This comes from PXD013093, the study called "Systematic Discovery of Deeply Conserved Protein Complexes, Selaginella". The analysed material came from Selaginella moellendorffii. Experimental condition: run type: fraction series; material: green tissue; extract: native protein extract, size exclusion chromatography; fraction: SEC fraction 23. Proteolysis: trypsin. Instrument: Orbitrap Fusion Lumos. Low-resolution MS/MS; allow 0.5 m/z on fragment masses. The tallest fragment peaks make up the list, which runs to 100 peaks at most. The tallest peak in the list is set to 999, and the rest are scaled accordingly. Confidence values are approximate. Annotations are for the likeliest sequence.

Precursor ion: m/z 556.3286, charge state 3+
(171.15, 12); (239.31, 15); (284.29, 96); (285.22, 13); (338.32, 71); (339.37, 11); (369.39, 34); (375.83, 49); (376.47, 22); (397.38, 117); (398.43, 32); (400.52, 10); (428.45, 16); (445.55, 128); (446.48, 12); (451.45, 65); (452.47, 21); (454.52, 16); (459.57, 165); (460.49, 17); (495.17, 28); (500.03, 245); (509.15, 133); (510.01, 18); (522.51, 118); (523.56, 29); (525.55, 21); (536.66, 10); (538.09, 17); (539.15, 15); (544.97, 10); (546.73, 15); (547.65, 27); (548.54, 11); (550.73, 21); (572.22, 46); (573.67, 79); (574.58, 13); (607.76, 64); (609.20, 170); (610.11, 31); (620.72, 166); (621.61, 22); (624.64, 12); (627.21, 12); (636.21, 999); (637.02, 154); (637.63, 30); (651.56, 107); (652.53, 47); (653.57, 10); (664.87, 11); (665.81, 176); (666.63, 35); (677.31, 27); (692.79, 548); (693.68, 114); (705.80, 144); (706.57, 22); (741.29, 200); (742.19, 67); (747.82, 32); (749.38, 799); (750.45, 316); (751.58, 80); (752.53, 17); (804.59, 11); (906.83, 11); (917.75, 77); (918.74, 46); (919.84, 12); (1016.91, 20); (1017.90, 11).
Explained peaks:
284.29	b3
338.32	y2
369.39	a4
397.38	b4
398.43	b4 isotope
451.45	y3
452.47	y3 isotope
459.57	b10(2+)
500.03	b11-18(2+) or y14(3+)
509.15	b11(2+)
522.51	y4 or y9(2+)
525.55	b6
572.22	y10(2+)
573.67	b12(2+)
607.76	y11(2+)
609.20	b13(2+)
636.21	y12(2+)
651.56	y5
652.53	y5 isotope
665.81	b14(2+)
692.79	y13(2+)
749.38	y14(2+)
917.75	b10
918.74	b10 isotope
What it could be:
1. GILLGAVHGVVEALYR [confident]
PTMs: none
Molecular formula: C77H127N21O20
Theoretical neutral mass: 1665.9566 Da
Intensity explained: 67%
Cleavages seen: 10 of 15
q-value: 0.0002